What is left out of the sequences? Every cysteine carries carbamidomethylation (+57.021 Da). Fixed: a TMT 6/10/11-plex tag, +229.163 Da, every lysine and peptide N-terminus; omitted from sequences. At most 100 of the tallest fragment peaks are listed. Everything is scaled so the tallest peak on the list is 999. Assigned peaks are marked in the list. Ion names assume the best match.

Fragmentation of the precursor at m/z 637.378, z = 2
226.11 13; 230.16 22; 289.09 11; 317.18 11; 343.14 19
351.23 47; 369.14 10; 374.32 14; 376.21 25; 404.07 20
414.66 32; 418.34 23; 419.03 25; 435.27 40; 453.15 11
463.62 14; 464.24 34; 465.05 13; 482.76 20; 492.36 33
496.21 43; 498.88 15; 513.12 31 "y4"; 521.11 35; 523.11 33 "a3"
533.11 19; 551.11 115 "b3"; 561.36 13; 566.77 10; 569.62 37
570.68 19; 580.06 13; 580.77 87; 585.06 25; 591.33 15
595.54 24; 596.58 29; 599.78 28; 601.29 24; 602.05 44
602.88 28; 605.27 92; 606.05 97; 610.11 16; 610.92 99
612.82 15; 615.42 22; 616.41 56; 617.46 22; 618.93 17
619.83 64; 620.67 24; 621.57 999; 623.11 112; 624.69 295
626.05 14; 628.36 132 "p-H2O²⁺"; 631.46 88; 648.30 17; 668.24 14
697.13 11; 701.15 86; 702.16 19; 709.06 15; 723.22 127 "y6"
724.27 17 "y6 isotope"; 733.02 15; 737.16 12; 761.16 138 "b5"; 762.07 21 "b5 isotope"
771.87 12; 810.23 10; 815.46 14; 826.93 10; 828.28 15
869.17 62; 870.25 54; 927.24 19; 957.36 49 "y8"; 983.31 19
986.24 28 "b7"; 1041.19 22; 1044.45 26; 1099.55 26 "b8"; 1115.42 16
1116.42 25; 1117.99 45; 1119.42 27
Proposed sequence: SSFPLPQLR (very high, 98%)
PTMs: only the fixed ones; Share of listed intensity explained: 17%; Observed mass: 1272.741 Da; Order not fixed by the main ion series: S2-F3, P4-L5, P6-Q7

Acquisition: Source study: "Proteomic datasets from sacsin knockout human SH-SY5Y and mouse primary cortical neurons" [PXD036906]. Derived from Mus musculus. The proteins had been digested by trypsin. MS2 fragmentation method: CID. Fragment masses are of low resolution, good to about 0.5 m/z.